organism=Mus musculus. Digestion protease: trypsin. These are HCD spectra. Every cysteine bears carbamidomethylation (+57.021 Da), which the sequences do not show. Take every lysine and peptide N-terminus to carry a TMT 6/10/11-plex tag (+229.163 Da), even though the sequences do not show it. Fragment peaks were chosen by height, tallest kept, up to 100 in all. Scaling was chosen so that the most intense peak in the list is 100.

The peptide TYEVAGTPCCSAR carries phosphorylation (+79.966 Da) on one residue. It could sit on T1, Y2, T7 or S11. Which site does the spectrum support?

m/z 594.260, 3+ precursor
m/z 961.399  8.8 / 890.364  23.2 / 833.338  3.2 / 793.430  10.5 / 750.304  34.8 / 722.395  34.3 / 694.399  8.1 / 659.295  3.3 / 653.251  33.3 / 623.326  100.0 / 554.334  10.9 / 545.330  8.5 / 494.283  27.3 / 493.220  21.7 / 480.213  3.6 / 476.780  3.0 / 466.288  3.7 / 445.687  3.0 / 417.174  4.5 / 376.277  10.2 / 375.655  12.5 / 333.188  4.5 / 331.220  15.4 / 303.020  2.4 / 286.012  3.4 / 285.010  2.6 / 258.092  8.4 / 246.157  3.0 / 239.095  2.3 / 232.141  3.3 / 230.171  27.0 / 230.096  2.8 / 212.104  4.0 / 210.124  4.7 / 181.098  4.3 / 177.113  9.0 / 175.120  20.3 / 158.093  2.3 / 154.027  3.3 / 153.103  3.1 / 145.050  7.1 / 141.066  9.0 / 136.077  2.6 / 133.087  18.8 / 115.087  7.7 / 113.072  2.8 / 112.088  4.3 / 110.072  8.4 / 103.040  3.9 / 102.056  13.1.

Assigned site T7: TYEVAGT(+79.97)PCCSAR. y4 at 493.220, y5 at 653.251 and y6 at 750.304 can be matched with the modification on T7, but not with it on S11. Evidence: b2 at 494.283, b3 at 623.326 and b4 at 722.395. Fits T7. Does not fit Y2. What is seen for b2 at 494.283, b3 at 623.326 and b4 at 722.395 fits T7 and does not fit T1.

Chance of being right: 99%
Fragment annotation: imm. E (102.06), imm. R-NH3 (112.09), imm. Y (136.08), y1-NH3 (158.09), y1 (175.12), internal PC-CO (230.10), whole tag (230.17), y2 (246.16), internal PC (258.09), b1 (331.22), y3 (333.19), y6²⁺ (375.66), y7-H3PO4²⁺ (417.17), y8-H3PO4²⁺ (445.69), a2 (466.29), y4 (493.22), b2 (494.28), b3 (623.33), y5 (653.25), a4 (694.40), b4 (722.40), y6 (750.30), b5 (793.43), y7-H3PO4 (833.34), y8-H3PO4 (890.36), y9-H3PO4 (961.40)